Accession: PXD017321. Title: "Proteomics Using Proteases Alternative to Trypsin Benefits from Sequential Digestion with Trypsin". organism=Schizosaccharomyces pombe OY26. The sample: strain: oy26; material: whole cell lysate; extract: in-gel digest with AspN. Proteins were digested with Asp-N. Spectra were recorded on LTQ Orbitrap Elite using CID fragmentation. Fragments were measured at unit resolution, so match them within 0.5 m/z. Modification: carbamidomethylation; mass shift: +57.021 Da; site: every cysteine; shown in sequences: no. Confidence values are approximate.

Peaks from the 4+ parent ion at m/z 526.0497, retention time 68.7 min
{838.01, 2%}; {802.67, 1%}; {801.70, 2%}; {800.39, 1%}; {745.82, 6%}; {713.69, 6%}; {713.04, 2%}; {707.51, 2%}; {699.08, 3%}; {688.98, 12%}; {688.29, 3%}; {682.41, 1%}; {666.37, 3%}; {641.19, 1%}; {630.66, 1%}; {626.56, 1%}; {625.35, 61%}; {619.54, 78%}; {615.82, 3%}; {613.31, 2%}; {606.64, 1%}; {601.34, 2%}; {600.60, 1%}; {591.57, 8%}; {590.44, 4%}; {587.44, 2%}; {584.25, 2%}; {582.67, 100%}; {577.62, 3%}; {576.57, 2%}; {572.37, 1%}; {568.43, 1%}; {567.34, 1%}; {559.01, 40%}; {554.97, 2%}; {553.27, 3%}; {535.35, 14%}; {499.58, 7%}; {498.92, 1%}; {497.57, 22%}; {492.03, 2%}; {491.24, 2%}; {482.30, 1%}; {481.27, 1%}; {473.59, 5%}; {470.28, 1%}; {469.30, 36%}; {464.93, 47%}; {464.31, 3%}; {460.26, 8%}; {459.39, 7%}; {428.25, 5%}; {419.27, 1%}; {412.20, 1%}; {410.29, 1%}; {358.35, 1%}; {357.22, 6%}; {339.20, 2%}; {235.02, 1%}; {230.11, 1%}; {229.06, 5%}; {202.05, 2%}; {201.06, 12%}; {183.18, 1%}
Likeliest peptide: DIQAAINPVAGKTVTPKQLH - 0.90
Modified residues: none; Molecular formula: C93H157N27O28; Theoretical neutral mass: 2100.1691 Da; Cleavages seen: 4 of 19; Organism: Schizosaccharomyces pombe; Stretches of unproven order: D1-I2, I6-H20
Assignments:
* 201.06 = a2
* 229.06 = b2
* 339.20 = b3-H2O
* 357.22 = b3
* 358.35 = b3 iso1
* 428.25 = b4
* 497.57 = b10++ or y14+++
* 535.35 = y15+++
* 559.01 = y16+++
* 582.67 = y17+++
* 625.35 = y18+++